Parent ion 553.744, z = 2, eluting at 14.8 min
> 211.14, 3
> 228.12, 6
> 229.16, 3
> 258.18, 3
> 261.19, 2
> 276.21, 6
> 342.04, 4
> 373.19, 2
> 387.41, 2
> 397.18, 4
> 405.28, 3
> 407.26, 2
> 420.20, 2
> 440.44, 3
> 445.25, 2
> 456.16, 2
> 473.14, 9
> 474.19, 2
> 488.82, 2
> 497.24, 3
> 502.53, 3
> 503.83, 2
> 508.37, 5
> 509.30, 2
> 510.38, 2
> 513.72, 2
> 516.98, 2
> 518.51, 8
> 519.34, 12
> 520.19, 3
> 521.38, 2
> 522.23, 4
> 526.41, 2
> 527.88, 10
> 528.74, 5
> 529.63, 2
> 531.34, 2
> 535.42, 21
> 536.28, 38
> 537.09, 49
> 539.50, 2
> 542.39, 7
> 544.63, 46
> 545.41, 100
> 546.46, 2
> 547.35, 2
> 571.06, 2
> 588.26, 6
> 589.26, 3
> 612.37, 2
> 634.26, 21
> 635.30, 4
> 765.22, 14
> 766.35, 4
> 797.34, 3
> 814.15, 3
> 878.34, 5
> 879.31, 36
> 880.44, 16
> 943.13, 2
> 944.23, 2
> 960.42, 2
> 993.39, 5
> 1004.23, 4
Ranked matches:
- LNNMDNEEK (99%)
Elemental formula: C43H71N13O19S; Share of listed intensity explained: 40%; Bond coverage: 7 of 8; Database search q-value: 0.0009
Ion assignments:
276.21  y2 +EK
405.28  y3 +E
519.34  y4 +N
634.26  y5 +D
765.22  y6 +M
879.31  y7 +N
993.39  y8 +N
497.24  y8 2+
228.12  b2 +LN
342.04  b3 +N
473.14  b4 +M
588.26  b5 +D
258.18  y2-H2O
211.14  b2-NH3
456.16  b4-NH3
445.25  a4
544.63  parent-H2O 2+
474.19  b4 M+1
520.19  y4 M+1
589.26  b5 M+1
635.30  y5 M+1
766.35  y6 M+1
880.44  y7 M+1

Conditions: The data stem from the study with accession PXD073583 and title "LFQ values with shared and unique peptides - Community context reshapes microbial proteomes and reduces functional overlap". Synthetic consortia of gut-derived bacteria were grown as single cultures, pairwise cultures and four-member communities in YCFA medium with wheat straw fiber or fructose as the carbon source. Proteomes of cell pellets and supernatants were profiled to test how community partners, versus carbon source, shape each species' protein abundance and functional overlap. Sample conditions: medium: YCFA medium. Digestion enzyme: trypsin. Fragmentation was done with CID. Expect fragment mass errors of up to 0.5 m/z.